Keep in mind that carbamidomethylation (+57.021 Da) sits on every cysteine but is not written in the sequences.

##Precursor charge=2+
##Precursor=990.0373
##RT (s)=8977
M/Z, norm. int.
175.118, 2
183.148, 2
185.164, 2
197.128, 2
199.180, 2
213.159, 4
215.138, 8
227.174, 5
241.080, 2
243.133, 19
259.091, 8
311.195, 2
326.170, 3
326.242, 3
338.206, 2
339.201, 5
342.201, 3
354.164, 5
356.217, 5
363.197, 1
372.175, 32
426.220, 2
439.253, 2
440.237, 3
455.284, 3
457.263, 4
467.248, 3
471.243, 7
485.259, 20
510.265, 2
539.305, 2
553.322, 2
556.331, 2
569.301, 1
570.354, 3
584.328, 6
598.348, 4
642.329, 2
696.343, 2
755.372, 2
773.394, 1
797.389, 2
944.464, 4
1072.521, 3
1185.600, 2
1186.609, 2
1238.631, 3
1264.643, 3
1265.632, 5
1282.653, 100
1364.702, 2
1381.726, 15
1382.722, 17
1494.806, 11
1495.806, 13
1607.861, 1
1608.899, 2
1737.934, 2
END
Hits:
1. IEEILVPLQFTWFTSR (confident)
Modified residues: none; Formula: C95H143N21O25; Mass error: +1.8 ppm; Explained intensity: 87%; Bond coverage: 13 of 15; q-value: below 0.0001; From protein: PrlC (MEDL_1095, A0A8S3PS05); Location: 120-135; Precursor neutral mass: 1978.060 Da; Stretches of unproven order: I1-E2, T14-S15
Identified fragments: y1 +R = 175.118, y3 +TS = 363.197, y4 +F = 510.265, y5 +W = 696.343, y6 +T = 797.389, y7 +F = 944.464, y8 +Q = 1072.521, y9 +L = 1185.600, y10 +P = 1282.653, y11 +V = 1381.726, y12 +L = 1494.806, b2 +IE = 243.133, b3 +E = 372.175, b4 +I = 485.259, b5 +L = 598.348, y10-H2O = 1264.643, y10-NH3 = 1265.632, y11-NH3 = 1364.702, b3-H2O = 354.164, b4-H2O = 467.248, a2 = 215.138, a4 = 457.263, int LV-CO = 185.164, int VP = 197.128, int IL-CO = 199.180, int LV = 213.159, int IL = 227.174, int EE-H2O = 241.080, int EE = 259.091, int ILV = 326.242, int EIL-H2O = 338.206, int PLQ = 339.201, int EIL = 356.217, int EILV = 455.284, int PLQFTW = 773.394, y9 iso1 = 1186.609, y11 iso1 = 1382.722, y12 iso1 = 1495.806

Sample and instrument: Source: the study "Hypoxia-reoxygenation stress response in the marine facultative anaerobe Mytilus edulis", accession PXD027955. Taxonomy: Mytilus edulis. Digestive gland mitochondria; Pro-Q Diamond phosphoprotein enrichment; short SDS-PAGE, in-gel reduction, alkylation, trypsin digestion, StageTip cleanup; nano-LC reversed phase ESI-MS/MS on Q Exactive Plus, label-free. Sample conditions: material: digestive gland mitochondria; extract: phosphoprotein enrichment; treatment: hypoxia-reoxygenation (10 min anoxia, 15 min reoxygenation). Proteolytic enzyme: trypsin.